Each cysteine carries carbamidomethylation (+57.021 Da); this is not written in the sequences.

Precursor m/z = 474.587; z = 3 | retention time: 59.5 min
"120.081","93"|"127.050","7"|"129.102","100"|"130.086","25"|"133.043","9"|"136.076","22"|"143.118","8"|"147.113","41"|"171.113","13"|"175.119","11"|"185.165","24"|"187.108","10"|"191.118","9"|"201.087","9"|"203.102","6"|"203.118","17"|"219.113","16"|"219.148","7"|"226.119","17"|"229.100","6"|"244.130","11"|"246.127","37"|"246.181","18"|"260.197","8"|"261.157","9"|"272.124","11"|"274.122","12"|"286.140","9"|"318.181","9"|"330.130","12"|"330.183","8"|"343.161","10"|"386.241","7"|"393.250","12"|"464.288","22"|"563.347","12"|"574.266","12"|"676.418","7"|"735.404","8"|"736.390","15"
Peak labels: y1 +K 147.113, y2 +V 246.181, y3 +F 393.250, y4 +A 464.288, y7 +GDV 735.404, b2 +CL 274.122, b5 +KDG 574.266, y1-H2O 129.102, y1-NH3 130.086, a1 133.043, a2 246.127, int. GL-CO 143.118, int. GL 171.113, int. AF-CO 191.118, int. AF 219.113, int. KD 244.130, int. GDV 272.124, int. DGL 286.140, int. VAF 318.181, int. DGLG 343.161, Imm-F 120.081
Best match: CLKDGLGDVAFVK, very strong, 99%
Calculated mass: 1420.7384 Da; Explained intensity: 69%; Cleavages seen: 7 of 12; Stretches of unproven order: C1-L2, K3-G5, G7-V9

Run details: The protease here was trypsin. Which instrument and fragmentation? Q Exactive and HCD.